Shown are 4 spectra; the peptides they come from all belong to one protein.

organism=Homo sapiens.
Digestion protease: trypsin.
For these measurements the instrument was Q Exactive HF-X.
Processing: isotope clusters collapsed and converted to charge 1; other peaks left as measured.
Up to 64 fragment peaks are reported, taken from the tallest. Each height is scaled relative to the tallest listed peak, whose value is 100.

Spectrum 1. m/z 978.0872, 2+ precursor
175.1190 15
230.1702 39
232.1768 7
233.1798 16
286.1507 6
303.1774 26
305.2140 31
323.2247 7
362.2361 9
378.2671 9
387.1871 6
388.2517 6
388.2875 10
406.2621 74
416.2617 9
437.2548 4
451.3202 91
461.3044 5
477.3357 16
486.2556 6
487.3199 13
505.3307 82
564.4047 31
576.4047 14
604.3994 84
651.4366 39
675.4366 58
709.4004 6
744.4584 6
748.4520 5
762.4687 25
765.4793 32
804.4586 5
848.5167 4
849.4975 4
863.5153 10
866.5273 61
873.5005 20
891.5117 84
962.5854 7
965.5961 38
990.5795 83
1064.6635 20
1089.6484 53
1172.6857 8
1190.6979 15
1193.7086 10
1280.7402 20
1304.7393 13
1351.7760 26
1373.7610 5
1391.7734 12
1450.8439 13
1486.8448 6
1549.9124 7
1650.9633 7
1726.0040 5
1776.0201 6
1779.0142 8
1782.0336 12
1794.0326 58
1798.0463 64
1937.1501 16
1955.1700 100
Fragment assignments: y1 +K[TMTpro] at 451.3202 | y2 +L at 564.4047 | y3 +S at 651.4366 | y4 +N at 765.4793 | y5 +T at 866.5273 | y6 +V at 965.5961 | y7 +V at 1064.6635 | y8 +E at 1193.7086 | y9 +S at 1280.7402 | y10 +A at 1351.7760 | y11 +V at 1450.8439 | y12 +V at 1549.9124 | b1 +[TMTpro]-T at 406.2621 | b2 +V at 505.3307 | b3 +V at 604.3994 | b4 +A at 675.4366 | b5 +S at 762.4687 | b6 +E at 891.5117 | b7 +V at 990.5795 | b8 +V at 1089.6484 | b9 +T at 1190.6979 | b10 +N at 1304.7393 | b11 +S at 1391.7734 | y4-NH3 at 748.4520 | y5-H2O at 848.5167 | y5-NH3 at 849.4975 | b2-H2O at 487.3199 | b5-H2O at 744.4584 | b6-H2O at 873.5005 | b9-H2O at 1172.6857 | b11-H2O at 1373.7610 | b12-H2O at 1486.8448 | a1 at 378.2671 | a2 at 477.3357 | a3 at 576.4047 | a6 at 863.5153 | a7 at 962.5854 | prec at 1955.1700 | int(VASE) at 387.1871 | intact tag at 305.2140
Possible sequences: {"[TMTpro]-TVVASEVVTNSLK[TMTpro]": "99%"}

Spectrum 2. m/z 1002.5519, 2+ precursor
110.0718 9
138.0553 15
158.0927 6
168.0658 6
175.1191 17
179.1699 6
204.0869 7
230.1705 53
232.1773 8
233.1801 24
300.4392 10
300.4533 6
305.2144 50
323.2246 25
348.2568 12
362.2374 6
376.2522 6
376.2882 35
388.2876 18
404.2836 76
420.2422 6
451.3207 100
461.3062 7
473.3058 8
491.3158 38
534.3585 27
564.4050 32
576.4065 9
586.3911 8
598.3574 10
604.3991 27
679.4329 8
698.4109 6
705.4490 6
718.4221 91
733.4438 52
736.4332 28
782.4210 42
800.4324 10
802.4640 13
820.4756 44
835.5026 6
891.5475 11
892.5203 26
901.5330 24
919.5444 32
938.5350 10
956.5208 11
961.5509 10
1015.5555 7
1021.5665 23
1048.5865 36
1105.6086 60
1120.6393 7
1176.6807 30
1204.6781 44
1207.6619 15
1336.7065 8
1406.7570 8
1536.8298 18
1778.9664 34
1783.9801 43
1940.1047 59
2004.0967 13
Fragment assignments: y1 +K[TMTpro] at 451.3207 | y2 +M[Oxidation] at 598.3574 | y3 +W[Oxidation] at 800.4324 | y5 +GV at 956.5208 | b1 +[TMTpro]-V at 404.2836 | b2 +S at 491.3158 | b3 +L at 604.3991 | b4 +E at 733.4438 | b5 +S at 820.4756 | b6 +V at 919.5444 | b7 +E at 1048.5865 | b8 +G at 1105.6086 | b9 +V at 1204.6781 | b10 +W[Oxidation] at 1406.7570 | y2-CH4SO at 534.3585 | y3-CH4SO at 736.4332 | y3-H2O at 782.4210 | y4-CH4SO at 835.5026 | y5-CH4SO at 892.5203 | y6-CH4SO at 1021.5665 | y7-CH4SO at 1120.6393 | y8-CH4SO at 1207.6619 | y9-CH4SO at 1336.7065 | y11-CH4SO at 1536.8298 | b2-H2O at 473.3058 | b3-H2O at 586.3911 | b5-H2O at 802.4640 | b6-H2O at 901.5330 | a1 at 376.2882 | a3 at 576.4065 | a4 at 705.4490 | a6 at 891.5475 | a9 at 1176.6807 | prec at 2004.0967 | intact tag at 305.2144
Possible sequences: {"[TMTpro]-VSLESVEGVW[Oxidation]M[Oxidation]K[TMTpro]": "90%"}

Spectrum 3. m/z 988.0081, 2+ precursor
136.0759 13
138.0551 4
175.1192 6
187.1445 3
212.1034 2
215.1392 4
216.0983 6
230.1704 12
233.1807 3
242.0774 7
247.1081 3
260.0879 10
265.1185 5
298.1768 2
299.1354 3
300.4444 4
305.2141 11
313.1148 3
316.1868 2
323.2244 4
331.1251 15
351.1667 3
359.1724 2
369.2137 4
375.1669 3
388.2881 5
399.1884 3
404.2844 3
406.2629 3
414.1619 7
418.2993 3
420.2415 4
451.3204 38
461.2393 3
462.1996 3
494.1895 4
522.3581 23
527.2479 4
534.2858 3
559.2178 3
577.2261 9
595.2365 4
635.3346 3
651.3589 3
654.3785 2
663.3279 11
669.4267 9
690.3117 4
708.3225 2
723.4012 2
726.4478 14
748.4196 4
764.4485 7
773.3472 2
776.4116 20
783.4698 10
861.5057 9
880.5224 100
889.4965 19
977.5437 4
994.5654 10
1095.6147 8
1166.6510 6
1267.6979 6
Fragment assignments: y1 +K[TMTpro] at 451.3204 | y2 +A at 522.3581 | y3 +F at 669.4267 | y4 +G at 726.4478 | y5 +G at 783.4698 | y6 +P at 880.5224 | y7 +N at 994.5654 | y8 +T at 1095.6147 | y9 +A at 1166.6510 | y10 +T at 1267.6979 | b3 +DSG at 260.0879 | b4 +A at 331.1251 | b5 +Y at 494.1895 | b6 +T at 595.2365 | b7 +L at 708.3225 | y7-NH3 at 977.5437 | b3-H2O at 242.0774 | b4-H2O at 313.1148 | b6-H2O at 577.2261 | b7-H2O at 690.3117 | int(TL-CO) at 187.1445 | int(NP) at 212.1034 | int(TL) at 215.1392 | int(TN) at 216.0983 | int(YT-H2O) at 247.1081 | int(YT) at 265.1185 | int(TLT-H2O) at 298.1768 | int(TLT) at 316.1868 | int(PGGF) at 359.1724 | immonium Y at 136.0759 | intact tag at 305.2141
Possible sequences: {"DSGAYTLTATNPGGFAK[TMTpro]": "99%"}

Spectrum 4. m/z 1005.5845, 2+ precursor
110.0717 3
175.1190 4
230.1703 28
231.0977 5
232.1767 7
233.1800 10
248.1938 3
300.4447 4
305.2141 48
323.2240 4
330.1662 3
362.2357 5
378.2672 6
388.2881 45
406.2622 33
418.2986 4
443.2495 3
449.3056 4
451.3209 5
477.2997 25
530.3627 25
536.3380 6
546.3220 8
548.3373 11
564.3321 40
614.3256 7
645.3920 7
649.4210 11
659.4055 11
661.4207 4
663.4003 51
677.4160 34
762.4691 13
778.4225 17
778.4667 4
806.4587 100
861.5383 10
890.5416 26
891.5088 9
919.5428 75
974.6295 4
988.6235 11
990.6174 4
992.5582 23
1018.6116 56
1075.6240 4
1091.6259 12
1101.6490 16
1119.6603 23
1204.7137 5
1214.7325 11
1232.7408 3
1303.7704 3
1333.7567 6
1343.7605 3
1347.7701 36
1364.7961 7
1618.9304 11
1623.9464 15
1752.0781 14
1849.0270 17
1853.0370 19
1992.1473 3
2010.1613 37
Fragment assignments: y2 +PD at 231.0977 | y3 +K[TMTpro] at 663.4003 | y4 +D at 778.4225 | y5 +L at 891.5088 | y6 +T at 992.5582 | y7 +V at 1091.6259 | y7++ at 546.3220 | y8 +I at 1204.7137 | y9 +E at 1333.7567 | b1 +[TMTpro]-T at 406.2622 | b2 +A at 477.2997 | b3 +S at 564.3321 | b4 +I at 677.4160 | b5 +E at 806.4587 | b6 +I at 919.5428 | b7 +V at 1018.6116 | b8 +T at 1119.6603 | b9 +L at 1232.7408 | b10 +D at 1347.7701 | b11++ +K[TMTpro] at 890.5416 | y3-H2O at 645.3920 | b4-H2O at 659.4055 | b8-H2O at 1101.6490 | b9-H2O at 1214.7325 | a1 at 378.2672 | a2 at 449.3056 | a3 at 536.3380 | a4 at 649.4210 | a5 at 778.4667 | a7 at 990.6174 | prec at 2010.1613 | int(SIE) at 330.1662 | int(SIEI) at 443.2495 | int(K[TMTpro]P) at 530.3627 | int(DK[TMTpro]) at 548.3373 | int(LDK[TMTpro]) at 661.4207 | int(TLDK[TMTpro]) at 762.4691 | intact tag at 305.2141
Possible sequences: {"[TMTpro]-TASIEIVTLDK[TMTpro]PD": "99%"}

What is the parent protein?
Titin (TTN, Q8WZ42).